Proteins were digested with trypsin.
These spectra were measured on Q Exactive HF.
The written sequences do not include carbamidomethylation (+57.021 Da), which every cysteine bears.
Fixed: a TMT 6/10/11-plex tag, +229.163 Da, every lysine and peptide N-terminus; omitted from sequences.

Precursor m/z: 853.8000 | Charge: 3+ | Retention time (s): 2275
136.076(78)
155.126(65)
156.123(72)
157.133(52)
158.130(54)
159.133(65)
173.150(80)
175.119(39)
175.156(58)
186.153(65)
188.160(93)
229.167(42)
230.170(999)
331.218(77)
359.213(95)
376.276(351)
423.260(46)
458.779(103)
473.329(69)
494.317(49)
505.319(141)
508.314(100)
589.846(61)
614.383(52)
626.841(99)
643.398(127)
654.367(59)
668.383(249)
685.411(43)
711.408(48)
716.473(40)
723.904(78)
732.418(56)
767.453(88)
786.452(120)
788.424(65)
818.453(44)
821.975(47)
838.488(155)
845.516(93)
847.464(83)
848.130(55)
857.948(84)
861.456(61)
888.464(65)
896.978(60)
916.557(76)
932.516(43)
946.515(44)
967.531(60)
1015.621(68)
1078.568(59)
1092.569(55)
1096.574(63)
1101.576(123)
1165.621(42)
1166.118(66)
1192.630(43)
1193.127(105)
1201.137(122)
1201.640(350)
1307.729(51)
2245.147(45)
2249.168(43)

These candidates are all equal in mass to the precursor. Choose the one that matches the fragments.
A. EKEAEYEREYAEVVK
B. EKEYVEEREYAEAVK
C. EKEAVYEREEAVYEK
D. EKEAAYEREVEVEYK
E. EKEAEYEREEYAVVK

Best fit: C
Matching the b and y ions to the spectrum gives 9 for A, 7 for B, 25 for C, 13 for D and 9 for E.

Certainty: 90%
Peak identities: 136.076 (Y immonium), 230.170 (cleaved tag), 331.218 (a_1+), 359.213 (b_1+), 376.276 (y_1+), 423.260 (b_3++), 458.779 (b_4++), 505.319 (y_2+), 508.314 (b_5++), 589.846 (b_6++), 626.841 (y_8++), 654.367 (b_7++), 668.383 (y_3+), 716.473 (b_2+), 723.904 (b_8-NH3++), 732.418 (b_8++), 767.453 (y_4+), 788.424 (b_9-NH3++), 838.488 (y_5+), 845.516 (b_3+), 848.130 (prec-NH3+++), 857.948 (y_12++), 861.456 (b_10++), 888.464 (b_11-NH3++), 896.978 (b_11++), 916.557 (b_4+), 946.515 (b_12++), 967.531 (y_6+), 1015.621 (b_5+), 1078.568 (y_7-H2O+), 1092.569 (b_14++), 1096.574 (y_7+), 1307.729 (b_7+)